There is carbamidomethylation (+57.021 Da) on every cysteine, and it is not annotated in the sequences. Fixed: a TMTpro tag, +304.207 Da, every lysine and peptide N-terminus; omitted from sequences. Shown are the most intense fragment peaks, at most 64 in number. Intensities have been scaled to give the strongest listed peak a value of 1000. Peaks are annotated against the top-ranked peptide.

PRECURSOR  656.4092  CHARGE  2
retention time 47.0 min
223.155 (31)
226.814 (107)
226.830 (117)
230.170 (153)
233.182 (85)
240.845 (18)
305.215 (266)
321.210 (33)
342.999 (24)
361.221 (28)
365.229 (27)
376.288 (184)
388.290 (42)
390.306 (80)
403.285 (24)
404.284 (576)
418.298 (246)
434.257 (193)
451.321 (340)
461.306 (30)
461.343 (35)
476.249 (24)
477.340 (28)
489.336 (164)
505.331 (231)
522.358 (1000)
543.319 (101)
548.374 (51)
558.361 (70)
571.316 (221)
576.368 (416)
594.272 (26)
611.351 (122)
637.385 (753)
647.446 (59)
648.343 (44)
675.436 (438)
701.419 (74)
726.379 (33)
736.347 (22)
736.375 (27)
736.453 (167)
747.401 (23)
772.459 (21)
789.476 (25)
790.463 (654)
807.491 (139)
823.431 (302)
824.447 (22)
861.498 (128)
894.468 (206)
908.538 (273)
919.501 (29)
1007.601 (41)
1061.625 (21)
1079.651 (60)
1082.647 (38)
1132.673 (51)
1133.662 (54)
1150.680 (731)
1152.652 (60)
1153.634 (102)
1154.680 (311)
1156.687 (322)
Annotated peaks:
ion	m/z
y1	451.321
y2	522.358
y3	637.385
y4	736.453
y5	807.491
y6	908.538
b1	404.284
b2	505.331
b3	576.368
b4	675.436
b5	790.463
b6	861.498
y5-H2O	789.476
b3-H2O	558.361
b5-H2O	772.459
a1	376.288
a2	477.340
a3	548.374
a4	647.446
cleaved tag	305.215
Assignment: VTAVDAK (almost certain)
Modified residues: only the fixed ones
Elemental formula: C46[13C]14H104N10[15N]4O17
Calculated monoisotopic mass: 1310.8055 Da
Mass error: -1.3 ppm
Matched intensity: 56%
Bond coverage: 6 of 6
Order not shown by the fragments: none

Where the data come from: Digestion enzyme: trypsin. Data acquired on Orbitrap Fusion Lumos.